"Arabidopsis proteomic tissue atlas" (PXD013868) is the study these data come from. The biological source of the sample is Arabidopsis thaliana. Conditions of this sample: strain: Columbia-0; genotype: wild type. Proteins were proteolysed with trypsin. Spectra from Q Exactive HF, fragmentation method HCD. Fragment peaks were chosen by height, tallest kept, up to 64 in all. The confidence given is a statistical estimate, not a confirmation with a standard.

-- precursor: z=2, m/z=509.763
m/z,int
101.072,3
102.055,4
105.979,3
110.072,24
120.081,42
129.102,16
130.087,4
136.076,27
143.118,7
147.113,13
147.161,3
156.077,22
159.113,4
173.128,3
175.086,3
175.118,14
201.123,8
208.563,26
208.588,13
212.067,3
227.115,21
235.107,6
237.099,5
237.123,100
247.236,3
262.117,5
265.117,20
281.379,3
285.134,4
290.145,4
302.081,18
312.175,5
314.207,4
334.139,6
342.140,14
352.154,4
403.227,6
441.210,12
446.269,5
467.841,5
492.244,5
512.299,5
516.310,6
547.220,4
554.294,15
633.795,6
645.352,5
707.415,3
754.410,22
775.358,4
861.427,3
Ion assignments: 110.072 is H immonium, 136.076 is Y immonium, 156.077 is y1, 173.128 is internal SL-CO, 201.123 is internal SL, 227.115 is y2, 237.123 is a2, 265.117 is b2, 314.207 is internal SLL, 334.139 is b3-H2O, 342.140 is y3, 352.154 is b3, 441.210 is y4, 554.294 is y5, 754.410 is y7
ID: TYSLLVDAH
Reliability: near certain
Chemical formula: C46H71N11O15
Explained intensity: 53%
Bond coverage: 7 of 8
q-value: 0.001
Measured neutral mass: 1017.511 Da
Specificity: one end was not made by the enzyme
Order not fixed by the main ion series: T1-Y2